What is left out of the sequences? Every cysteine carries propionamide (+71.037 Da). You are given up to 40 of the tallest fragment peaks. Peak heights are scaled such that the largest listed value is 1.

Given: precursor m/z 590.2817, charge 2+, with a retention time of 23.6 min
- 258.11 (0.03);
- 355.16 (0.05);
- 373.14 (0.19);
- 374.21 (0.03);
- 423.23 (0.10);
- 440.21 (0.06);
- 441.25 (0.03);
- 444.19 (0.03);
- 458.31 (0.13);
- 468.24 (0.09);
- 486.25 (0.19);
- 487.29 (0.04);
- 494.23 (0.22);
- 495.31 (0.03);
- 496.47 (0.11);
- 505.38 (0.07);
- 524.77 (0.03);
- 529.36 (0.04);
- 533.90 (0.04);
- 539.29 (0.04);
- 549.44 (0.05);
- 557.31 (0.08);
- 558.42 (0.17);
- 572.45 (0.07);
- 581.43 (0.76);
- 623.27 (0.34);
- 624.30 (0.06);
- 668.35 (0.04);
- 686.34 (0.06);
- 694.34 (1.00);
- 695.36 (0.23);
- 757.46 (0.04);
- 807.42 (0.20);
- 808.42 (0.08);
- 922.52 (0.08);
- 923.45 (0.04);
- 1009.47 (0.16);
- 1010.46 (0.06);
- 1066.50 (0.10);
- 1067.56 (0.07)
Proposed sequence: IGSDIAEAM[+15.9949]EK
Estimated probability: 99%
Other possibilities: none in contention
PTMs: oxidation on M9 | Formula: C48H82N12O20S | Backbone bonds with an ion: 8 of 10 | Measured neutral mass: 1178.549 Da
Assignments:
mz,ion
355.16,b4-18
373.14,b4
374.21,b4 iso1
423.23,y3
458.31,a5
468.24,b5-18
486.25,b5
487.29,b5 iso1
494.23,y4
495.31,y4 iso1
496.47,y9-18^2
505.38,y9^2
524.77,y10-18^2
529.36,a6
533.90,y10^2
539.29,b6-18
557.31,b6
581.43,p-18^2
623.27,y5
624.30,y5 iso1
668.35,b7-18
686.34,b7
694.34,y6
695.36,y6 iso1
757.46,b8
807.42,y7
808.42,y7 iso1
922.52,y8
923.45,y8 iso1
1009.47,y9
1010.46,y9 iso1
1066.50,y10
1067.56,y10 iso1

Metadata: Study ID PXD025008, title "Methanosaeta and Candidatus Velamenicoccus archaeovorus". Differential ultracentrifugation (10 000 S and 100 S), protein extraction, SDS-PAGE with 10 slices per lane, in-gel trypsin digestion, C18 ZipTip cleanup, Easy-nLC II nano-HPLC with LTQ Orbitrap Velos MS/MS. Recorded for this sample: run type: fraction series; organism: Methanosaeta and Candidatus Velamenicoccus archaeovorus (enrichment culture); material: cells; medium: methanogenic medium with limonene as carbon source; extract: 10 000 S pellet (10kS cells); fraction: gel slice 04. Digestion of the proteins employed trypsin. Precursors were fragmented using CID; instrument: LTQ Orbitrap Velos. Fragment m/z values are accurate only to about 0.5.